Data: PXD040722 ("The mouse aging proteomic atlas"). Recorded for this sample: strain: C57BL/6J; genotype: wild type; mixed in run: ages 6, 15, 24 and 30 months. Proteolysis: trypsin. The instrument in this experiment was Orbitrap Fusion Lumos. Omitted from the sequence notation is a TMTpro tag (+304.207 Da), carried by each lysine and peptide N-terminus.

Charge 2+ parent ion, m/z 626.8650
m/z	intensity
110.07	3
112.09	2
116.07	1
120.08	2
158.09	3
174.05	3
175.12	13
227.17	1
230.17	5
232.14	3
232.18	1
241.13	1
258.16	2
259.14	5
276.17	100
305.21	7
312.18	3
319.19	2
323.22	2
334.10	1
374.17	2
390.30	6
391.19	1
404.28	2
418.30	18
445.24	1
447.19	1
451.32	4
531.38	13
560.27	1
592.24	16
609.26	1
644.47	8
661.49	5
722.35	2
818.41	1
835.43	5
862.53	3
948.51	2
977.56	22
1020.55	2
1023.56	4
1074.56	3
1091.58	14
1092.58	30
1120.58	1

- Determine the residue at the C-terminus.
  Arginine (R)

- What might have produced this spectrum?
  ILLW(+31.99)DTR, probability 0.90

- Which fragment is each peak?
  * 112.09 = immonium R-17
* 158.09 = y1-17
* 175.12 = y1
* 227.17 = int. LL
* 258.16 = y2-18
* 259.14 = y2-17
* 276.17 = y2
* 305.21 = intact tag
* 334.10 = int. W(+31.99)D
* 374.17 = y3-17
* 390.30 = a1
* 391.19 = y3
* 418.30 = b1
* 445.24 = int. LLW(+31.99)
* 447.19 = int. LW(+31.99)D
* 531.38 = b2
* 560.27 = int. LLW(+31.99)D
* 592.24 = y4-17
* 609.26 = y4
* 644.47 = b3
* 722.35 = y5
* 818.41 = y6-17
* 835.43 = y6
* 862.53 = b4
* 977.56 = b5

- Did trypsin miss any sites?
  None were missed.

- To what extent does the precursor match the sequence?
  Calculation gives m/z 626.8647, hence an error of +0.5 ppm.

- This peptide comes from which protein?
  Methylosome protein WDR77 (Wdr77, Q99J09), residues 192 to 198.

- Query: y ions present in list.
  y1, y2, y3, y4, y5 and y6.